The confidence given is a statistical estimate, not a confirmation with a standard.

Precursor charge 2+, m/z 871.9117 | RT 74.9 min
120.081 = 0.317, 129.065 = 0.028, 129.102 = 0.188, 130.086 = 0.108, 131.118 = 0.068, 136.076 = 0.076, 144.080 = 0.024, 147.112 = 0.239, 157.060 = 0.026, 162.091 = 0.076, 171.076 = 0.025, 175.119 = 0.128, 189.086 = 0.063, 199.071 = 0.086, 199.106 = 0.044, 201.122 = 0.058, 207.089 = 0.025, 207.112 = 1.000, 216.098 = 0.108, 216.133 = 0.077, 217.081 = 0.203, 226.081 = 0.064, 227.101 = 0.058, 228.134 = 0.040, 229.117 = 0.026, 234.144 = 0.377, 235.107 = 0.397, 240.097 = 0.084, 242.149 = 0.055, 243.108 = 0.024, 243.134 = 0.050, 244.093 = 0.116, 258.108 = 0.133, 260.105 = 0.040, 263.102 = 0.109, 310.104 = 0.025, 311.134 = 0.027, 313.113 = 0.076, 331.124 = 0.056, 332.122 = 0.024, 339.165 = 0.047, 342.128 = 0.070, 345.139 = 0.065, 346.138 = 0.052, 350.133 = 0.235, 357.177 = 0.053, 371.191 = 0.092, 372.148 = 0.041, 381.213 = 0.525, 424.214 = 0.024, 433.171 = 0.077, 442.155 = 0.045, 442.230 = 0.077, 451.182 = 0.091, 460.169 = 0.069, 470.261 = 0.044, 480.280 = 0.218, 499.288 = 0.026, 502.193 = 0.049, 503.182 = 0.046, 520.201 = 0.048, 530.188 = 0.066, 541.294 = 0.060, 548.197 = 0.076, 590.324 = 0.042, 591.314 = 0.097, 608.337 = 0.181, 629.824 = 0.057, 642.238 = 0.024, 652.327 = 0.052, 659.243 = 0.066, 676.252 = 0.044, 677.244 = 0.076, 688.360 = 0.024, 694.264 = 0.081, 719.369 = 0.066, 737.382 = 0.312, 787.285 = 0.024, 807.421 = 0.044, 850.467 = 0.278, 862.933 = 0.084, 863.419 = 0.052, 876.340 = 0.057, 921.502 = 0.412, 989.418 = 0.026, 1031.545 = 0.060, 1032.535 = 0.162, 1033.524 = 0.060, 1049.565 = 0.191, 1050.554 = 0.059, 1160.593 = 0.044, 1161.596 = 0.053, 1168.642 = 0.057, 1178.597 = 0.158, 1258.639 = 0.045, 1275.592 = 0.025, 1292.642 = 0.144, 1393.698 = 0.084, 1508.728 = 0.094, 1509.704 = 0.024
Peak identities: immonium F 120.081, y1-H2O 129.102, y1-NH3 130.086, y1 147.112, int(DT-CO) 189.086, int(DT-H2O) 199.071, a2 207.112, int(TN) 216.098, y2-H2O 216.133, int(DT) 217.081, int(NE-H2O) 226.081, int(QV) 228.134, y2 234.144, b2 235.107, int(EQ-H2O) 240.097, int(LE) 243.134, int(NE) 244.093, int(EQ) 258.108, int(FD) 263.102, int(DTN-H2O) 313.113, int(DTN) 331.124, b3-H2O 332.122, int(EQV-H2O) 339.165, int(TNE) 345.139, b3 350.133, int(EQV) 357.177, int(LEQ) 371.191, int(NEQ) 372.148, y3 381.213, b4-H2O 433.171, int(EQAL) 442.230, b4 451.182, int(DTNE) 460.169, int(LEQV) 470.261, y4 480.280, b5-NH3 548.197, y5-H2O 590.324, y5-NH3 591.314, y5 608.337, b6-H2O 676.252, b6-NH3 677.244, b6 694.264, y6-H2O 719.369, y6 737.382, y7 850.467, b8-NH3 876.340, y8 921.502, b9-NH3 989.418, y9-H2O 1031.545, y9-NH3 1032.535, y9 1049.565, y10-H2O 1160.593, y10-H2O+i 1161.596, y10 1178.597, y11 1292.642, y12 1393.698, y13 1508.728
Match: SFDTNEQALEQVFSK 0.99
Calculated monoisotopic mass: 1741.8159 Da; Intensity explained: 80%; Backbone bonds with an ion: 13 of 14; Protein's organism: Mus musculus; Specificity: one end was not made by the enzyme; Residues the ladder does not order: S1-F2

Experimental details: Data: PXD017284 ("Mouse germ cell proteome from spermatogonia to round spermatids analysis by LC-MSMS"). The biological material was derived from Mus musculus. Sample details: material: male germ cells; time: round spermatids; fraction: fraction 1. Digest: trypsin. Measured on Q Exactive HF (HCD).